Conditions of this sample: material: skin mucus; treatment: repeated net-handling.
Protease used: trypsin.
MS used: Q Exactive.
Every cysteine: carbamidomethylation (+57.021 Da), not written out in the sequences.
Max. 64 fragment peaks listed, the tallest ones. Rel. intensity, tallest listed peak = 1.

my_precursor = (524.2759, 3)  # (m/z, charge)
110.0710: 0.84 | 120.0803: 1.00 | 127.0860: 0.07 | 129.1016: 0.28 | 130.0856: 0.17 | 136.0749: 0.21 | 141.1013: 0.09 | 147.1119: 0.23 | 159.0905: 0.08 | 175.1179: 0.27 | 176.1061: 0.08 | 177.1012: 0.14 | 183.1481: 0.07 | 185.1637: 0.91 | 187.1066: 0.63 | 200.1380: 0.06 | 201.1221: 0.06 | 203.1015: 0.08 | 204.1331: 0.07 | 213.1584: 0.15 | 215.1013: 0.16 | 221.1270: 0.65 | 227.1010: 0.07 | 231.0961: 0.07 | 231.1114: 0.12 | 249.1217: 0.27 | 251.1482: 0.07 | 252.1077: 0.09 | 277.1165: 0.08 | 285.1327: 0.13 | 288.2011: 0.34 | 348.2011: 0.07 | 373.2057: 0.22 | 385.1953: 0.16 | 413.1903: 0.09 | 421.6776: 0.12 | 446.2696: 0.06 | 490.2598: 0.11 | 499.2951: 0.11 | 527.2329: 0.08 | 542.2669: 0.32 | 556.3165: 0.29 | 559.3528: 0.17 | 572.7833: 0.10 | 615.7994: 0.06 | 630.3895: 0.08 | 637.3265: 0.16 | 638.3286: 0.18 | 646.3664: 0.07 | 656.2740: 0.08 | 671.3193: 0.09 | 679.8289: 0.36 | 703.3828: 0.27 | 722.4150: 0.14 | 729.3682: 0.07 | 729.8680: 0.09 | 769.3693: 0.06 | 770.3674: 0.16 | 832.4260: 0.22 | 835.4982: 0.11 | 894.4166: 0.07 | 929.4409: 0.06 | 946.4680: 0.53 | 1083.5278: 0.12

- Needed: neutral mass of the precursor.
  That works out to 1569.806 Da: (m/z − 1.00728) × 3.

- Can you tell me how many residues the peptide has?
  Residue count: 14.

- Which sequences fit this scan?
  LVGAFHNEFGPLNR (0.99)

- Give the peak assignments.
  175.1179: y1
499.2951: y4
556.3165: y5
703.3828: y6
832.4260: y7
946.4680: y8
1083.5278: y9
542.2669: y9++
615.7994: y10++
679.8289: y12++
729.3682: y13++
213.1584: b2
929.4409: y8-NH3
671.3193: y12-NH3++
185.1637: a2
249.1217: EF-CO internal
252.1077: HN internal
277.1165: EF internal
285.1327: FH internal
413.1903: GAFH internal
110.0710: immonium H
120.0803: immonium F
729.8680: y13++ isotope

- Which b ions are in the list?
  b2.